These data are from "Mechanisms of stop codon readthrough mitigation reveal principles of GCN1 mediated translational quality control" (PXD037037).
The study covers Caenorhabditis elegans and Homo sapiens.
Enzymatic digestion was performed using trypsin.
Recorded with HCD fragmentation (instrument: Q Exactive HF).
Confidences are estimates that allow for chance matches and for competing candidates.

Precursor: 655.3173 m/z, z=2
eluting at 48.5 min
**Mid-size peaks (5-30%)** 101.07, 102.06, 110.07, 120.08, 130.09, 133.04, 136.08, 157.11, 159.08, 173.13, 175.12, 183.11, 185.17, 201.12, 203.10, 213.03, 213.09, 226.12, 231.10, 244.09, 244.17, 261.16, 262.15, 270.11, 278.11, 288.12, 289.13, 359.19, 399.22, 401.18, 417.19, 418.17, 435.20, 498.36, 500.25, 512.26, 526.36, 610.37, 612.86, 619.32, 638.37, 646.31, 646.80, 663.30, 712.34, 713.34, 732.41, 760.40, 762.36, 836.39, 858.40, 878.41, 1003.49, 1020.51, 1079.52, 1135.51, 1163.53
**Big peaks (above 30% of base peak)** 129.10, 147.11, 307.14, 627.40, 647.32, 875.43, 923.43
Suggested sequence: RDEVFLDQC(+57.02)K, 0.99
PTMs: carbamidomethylation on C9
Theoretical neutral mass: 1308.6132 Da
Intensity explained: 49%
Organism: Caenorhabditis elegans
Neutral mass: 1308.620 Da
Labelled peaks: 129.10 [y1-H2O] | 875.43 [b7] | 147.11 [y1] | 307.14 [y2] | 647.32 [b5] | 130.09 [y1-NH3] | 120.08 [imm F] | 418.17 [y3-NH3] | 133.04 [imm C(cam)] | 1003.49 [b8] | 760.40 [b6] | 101.07 [imm Q] | 500.25 [b4] | 417.19 [y3-H2O] | 732.41 [a6] | 401.18 [b3] | 646.80 [parent-NH3^2] | 102.06 [imm E] | 435.20 [y3] | 1163.53 [b9] | 619.32 [a5] | 646.31 [parent-H2O^2] | 858.40 [b7-NH3] | 289.13 [y2-H2O] | 1135.51 [y9-H2O]